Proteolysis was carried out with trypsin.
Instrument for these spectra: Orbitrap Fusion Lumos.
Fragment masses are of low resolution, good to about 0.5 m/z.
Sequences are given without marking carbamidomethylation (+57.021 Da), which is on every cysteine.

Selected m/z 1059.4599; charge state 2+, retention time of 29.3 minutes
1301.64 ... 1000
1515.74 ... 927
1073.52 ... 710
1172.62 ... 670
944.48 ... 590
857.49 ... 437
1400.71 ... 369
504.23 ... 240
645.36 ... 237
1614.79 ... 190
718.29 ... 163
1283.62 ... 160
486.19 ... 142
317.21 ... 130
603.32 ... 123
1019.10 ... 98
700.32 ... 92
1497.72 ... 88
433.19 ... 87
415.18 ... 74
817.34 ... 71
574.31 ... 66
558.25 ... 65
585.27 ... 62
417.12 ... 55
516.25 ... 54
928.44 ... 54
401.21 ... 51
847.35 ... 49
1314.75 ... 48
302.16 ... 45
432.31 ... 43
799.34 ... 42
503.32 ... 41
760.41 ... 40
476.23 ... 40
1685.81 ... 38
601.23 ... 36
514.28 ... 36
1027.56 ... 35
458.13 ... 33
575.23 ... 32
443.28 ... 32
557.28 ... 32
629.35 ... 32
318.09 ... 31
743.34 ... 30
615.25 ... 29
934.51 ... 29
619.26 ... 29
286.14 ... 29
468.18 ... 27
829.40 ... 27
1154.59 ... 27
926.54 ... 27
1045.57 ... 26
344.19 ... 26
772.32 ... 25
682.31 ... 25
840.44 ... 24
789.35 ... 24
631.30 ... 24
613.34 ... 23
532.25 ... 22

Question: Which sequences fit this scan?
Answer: SDDDAVDVEVESPDAAADAAR
Confidence: confident

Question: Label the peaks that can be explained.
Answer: 317.21: y3 | 318.09: b3 | 432.31: y4 | 433.19: b4 | 476.23: a5 | 486.19: b5-H2O | 503.32: y5 | 504.23: b5 | 557.28: y6-NH3 | 574.31: y6 | 585.27: b6-H2O | 603.32: b6 | 645.36: y7 | 700.32: b7-H2O | 718.29: b7 | 743.34: y8-NH3 | 760.41: y8 | 789.35: a8 | 799.34: b8-H2O | 817.34: b8 | 840.44: y9-NH3 | 857.49: y9 | 926.54: y10-H2O | 928.44: b9-H2O | 944.48: y10 | 1027.56: b10-H2O | 1045.57: b10 | 1073.52: y11 | 1154.59: y12-H2O | 1172.62: y12 | 1283.62: y13-H2O | 1301.64: y13 | 1400.71: y14 | 1497.72: y15-H2O | 1515.74: y15 | 1614.79: y16 | 1685.81: y17

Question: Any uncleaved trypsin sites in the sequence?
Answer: No, none.

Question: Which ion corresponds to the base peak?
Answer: The peak at m/z 1301.64 is the ion y13, which here means the last 13 residues (EVESPDAAADAAR), charge 1+.

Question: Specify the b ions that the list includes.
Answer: b3, b4, b5, b6, b7, b8 and b10.